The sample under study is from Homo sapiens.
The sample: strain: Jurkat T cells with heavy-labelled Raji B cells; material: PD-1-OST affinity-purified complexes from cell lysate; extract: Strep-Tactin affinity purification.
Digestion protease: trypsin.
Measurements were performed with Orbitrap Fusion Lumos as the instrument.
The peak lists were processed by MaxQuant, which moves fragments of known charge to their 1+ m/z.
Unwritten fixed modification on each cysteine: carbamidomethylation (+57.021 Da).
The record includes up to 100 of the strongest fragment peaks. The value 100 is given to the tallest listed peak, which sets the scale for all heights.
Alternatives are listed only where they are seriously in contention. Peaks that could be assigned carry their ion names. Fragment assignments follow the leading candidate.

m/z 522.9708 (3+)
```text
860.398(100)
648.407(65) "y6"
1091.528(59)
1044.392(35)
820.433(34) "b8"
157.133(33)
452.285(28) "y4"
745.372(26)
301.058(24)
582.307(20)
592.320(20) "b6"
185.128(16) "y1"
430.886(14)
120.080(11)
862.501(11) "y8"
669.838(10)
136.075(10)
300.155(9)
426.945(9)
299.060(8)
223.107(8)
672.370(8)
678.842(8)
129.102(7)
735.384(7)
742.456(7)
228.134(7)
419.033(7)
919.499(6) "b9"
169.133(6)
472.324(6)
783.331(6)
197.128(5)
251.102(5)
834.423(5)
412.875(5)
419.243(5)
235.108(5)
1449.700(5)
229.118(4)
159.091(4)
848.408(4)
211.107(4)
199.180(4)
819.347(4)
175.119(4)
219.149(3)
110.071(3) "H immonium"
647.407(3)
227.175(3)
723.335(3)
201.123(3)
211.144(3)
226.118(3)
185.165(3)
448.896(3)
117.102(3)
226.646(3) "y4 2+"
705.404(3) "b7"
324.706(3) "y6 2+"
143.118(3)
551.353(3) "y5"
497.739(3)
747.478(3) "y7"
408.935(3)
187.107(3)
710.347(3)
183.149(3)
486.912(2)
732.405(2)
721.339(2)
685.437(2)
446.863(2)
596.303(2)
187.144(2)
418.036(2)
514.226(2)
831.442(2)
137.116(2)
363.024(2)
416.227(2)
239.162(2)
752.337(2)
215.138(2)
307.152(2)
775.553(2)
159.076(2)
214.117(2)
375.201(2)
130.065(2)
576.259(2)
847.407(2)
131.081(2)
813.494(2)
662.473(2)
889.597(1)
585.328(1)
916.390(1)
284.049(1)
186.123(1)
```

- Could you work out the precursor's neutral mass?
  M = (m/z − 1.00728) × 3 = 1565.891 Da.

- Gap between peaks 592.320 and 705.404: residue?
  Between the peaks lies a gap of 113.084, matching leucine or isoleucine (L/I), for which the residue mass is 113.084.

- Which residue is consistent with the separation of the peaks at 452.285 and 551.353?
  They sit 99.068 apart, and that matches valine (V) (residue mass 99.068).

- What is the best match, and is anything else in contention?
  #1 GHAVNLLDVPVPVAR(+10), high

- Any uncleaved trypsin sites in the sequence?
  The peptide contains none.

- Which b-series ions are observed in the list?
  b6, b7, b8 and b9.